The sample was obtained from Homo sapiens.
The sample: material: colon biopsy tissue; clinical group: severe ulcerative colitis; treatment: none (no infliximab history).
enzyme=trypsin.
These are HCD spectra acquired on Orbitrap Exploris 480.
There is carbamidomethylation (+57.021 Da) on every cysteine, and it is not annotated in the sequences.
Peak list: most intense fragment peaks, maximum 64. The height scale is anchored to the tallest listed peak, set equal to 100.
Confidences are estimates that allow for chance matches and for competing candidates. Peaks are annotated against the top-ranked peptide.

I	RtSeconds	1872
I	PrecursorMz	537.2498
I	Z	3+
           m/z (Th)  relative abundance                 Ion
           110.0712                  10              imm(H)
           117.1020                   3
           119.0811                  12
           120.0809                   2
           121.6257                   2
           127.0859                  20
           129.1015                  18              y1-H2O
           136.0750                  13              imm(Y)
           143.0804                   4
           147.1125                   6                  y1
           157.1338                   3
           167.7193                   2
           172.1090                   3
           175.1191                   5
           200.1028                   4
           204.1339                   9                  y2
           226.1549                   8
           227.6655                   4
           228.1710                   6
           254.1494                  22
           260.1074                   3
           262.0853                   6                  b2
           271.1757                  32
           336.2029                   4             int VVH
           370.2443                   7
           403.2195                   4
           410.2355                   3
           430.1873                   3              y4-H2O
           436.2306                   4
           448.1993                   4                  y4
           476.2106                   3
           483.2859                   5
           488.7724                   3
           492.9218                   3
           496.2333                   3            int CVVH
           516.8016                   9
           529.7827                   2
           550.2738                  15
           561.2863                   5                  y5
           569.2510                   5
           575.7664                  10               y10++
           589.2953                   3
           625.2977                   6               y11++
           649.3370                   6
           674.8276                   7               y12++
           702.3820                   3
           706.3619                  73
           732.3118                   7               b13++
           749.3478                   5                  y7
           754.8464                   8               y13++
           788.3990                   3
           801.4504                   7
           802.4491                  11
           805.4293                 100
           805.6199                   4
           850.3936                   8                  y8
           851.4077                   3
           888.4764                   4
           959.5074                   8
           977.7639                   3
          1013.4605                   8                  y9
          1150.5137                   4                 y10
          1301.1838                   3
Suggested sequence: TCVVHYTGMLEDGK
Match confidence: near certain
Error: -0.0 ppm
Backbone bonds with an ion: 11 of 13
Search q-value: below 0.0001
Protein match: Peptidyl-prolyl cis-trans isomerase FKBP1A (FKBP1A, P62942)
Residues: 22-35
Protein's organism: Homo sapiens
Specificity: one end was not made by the enzyme